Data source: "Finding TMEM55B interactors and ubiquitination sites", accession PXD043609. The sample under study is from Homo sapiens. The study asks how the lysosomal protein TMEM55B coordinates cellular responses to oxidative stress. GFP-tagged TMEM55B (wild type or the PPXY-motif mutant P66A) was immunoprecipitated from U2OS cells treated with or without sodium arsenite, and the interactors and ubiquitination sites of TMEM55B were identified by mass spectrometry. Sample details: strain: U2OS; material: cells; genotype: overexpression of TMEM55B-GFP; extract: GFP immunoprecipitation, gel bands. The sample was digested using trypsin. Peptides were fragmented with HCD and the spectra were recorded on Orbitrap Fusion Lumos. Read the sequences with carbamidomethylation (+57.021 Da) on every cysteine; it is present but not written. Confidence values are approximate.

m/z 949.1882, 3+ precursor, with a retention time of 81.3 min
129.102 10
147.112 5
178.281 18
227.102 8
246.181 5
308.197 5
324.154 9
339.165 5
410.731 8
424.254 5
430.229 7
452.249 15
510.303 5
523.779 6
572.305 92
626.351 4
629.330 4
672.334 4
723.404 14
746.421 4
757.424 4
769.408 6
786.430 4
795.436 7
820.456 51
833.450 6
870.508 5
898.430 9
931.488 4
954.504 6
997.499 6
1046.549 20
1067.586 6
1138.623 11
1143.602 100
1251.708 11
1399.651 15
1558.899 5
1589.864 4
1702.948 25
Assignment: SGPPLPNGLKPEFALALPPEPPPGPEVK
Assignment confidence: 90%
Chemical formula: C134H209N31O37
Calculated mass: 2844.5426 Da
Mass error: +0.1 ppm
Matched intensity: 78%
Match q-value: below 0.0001
Source protein: Protein phosphatase 1 regulatory subunit 37 (PPP1R37, O75864)
Order taken from the database: S1-P4, P6-L9, K10-A16, P19-E20, P23-E26
Annotation: 129.102 is y1-H2O | 147.112 is y1 | 227.102 is int. PE | 246.181 is y2 | 308.197 is int. PPL | 324.154 is int. PPE | 339.165 is b4 | 410.731 is y8^2 | 424.254 is a5 | 452.249 is b5 | 510.303 is int. PNGLK | 523.779 is y10^2 | 572.305 is y11^2 | 626.351 is y6 | 629.330 is int. PEFALA | 723.404 is y7 | 786.430 is b16-H2O^2 | 795.436 is b16^2 | 820.456 is y8 | 833.450 is b9 | 931.488 is y9-H2O | 1046.549 is y10 | 1143.602 is y11 | 1589.864 is b16 | 1702.948 is b17